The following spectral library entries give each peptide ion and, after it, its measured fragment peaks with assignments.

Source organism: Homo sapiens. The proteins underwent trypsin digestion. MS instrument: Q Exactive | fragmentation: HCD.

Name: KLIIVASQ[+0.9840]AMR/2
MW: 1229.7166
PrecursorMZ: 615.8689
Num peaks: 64
101.071 12
101.108 8 a1
102.055 8
110.072 9
120.081 18
129.103 100
130.086 13
136.076 15
143.118 3
144.081 3
147.113 22
157.097 9
157.134 4
159.092 3
167.082 3
171.149 3
173.129 5
175.119 7 y1
185.056 5
185.092 9
185.165 4
187.144 5
197.128 3
197.165 19
198.088 3
199.181 6
200.139 4
201.123 6
214.192 4 a2
215.139 4
216.098 5
218.150 22
224.176 7 b2-H2O
225.160 5 b2-NH3
227.176 7
234.145 4
242.187 7 b2
243.134 3
244.165 7
249.160 4
270.146 4
295.140 6
313.150 3
327.275 3 a3
329.183 10
337.260 5 b3-H2O
347.192 8
355.271 7 b3
404.214 4
417.198 3
418.231 3
468.360 3 b4
476.236 7
517.300 5
571.324 4
604.332 9
659.328 3
676.352 6
715.369 3
716.369 3
763.382 20 y7
876.466 18 y8
989.553 24 y9
1102.640 10 y10
Certainty: 90%